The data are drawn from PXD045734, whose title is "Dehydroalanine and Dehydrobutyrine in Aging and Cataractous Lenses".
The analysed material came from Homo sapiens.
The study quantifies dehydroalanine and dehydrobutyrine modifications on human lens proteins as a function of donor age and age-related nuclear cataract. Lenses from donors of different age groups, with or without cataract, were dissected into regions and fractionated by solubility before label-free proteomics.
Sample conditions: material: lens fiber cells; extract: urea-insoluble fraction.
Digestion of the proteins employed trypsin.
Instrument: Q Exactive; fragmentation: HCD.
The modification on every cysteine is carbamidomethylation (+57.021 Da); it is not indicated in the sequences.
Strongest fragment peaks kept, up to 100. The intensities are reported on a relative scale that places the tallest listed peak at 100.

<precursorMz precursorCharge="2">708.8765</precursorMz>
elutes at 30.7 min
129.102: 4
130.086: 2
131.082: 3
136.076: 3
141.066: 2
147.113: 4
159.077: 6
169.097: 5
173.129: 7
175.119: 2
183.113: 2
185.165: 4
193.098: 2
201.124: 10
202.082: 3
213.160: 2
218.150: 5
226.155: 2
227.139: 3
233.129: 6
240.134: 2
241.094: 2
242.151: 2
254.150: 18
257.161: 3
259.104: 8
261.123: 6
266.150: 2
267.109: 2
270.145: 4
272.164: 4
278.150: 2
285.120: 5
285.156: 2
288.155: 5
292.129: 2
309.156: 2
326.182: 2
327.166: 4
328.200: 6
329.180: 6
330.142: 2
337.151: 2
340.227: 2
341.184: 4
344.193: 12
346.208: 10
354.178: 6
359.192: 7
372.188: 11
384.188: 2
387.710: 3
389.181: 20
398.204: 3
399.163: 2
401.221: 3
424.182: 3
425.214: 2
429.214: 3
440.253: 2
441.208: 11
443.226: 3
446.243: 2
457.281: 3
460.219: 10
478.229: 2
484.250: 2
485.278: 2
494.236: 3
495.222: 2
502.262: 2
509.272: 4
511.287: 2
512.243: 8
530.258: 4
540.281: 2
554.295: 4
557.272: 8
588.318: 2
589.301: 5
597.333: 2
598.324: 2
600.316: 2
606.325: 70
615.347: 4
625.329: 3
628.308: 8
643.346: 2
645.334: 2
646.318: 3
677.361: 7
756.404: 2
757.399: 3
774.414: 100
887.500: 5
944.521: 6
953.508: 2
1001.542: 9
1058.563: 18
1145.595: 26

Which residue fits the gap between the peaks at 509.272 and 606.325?
The interval measures 97.053 and matches proline (P), residue mass 97.053.

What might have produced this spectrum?
1) ASISGGGLPAPYQAK	secure

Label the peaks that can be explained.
{"y1-H2O": 129.102, "y1-NH3": 130.086, "a2": 131.082, "Y immonium": 136.076, "b2-H2O": 141.066, "y1": 147.113, "b2": 159.077, "int PA": 169.097, "y2-NH3": 201.124, "int SGG": 202.082, "y2": 218.150, "int PY-CO": 233.129, "b3-H2O": 254.150, "int SGGG": 259.104, "int PY": 261.123, "int PAP": 266.150, "int SIS-H2O": 270.145, "b3": 272.164, "int GGGL": 285.156, "int SIS": 288.155, "int YQ": 292.129, "y3-H2O": 328.200, "y3-NH3": 329.180, "b4-H2O": 341.184, "y3": 346.208, "b4": 359.192, "y7 2+": 387.710, "int PYQ": 389.181, "b5-H2O": 398.204, "int PAPY": 429.214, "int APYQ": 460.219, "a7": 502.262, "y4": 509.272, "b7-H2O": 512.243, "b7": 530.258, "int PAPYQ": 557.272, "y5-NH3": 589.301, "y5": 606.325, "a8": 615.347, "b8-H2O": 625.329, "int PAPYQA": 628.308, "b8": 643.346, "y6": 677.361, "y7": 774.414, "y8": 887.500, "y9": 944.521, "y10": 1001.542, "y11": 1058.563, "y12": 1145.595}

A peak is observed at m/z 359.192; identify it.
m/z 359.192 corresponds to b4, i.e. the first 4 residues (ASIS), charge 1+.

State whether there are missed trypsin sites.
There are none.

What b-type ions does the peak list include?
b2, b3, b4, b7 and b8.

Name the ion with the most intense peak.
The peak at m/z 774.414 is the ion y7, which here means the last 7 residues (PAPYQAK), charge 1+.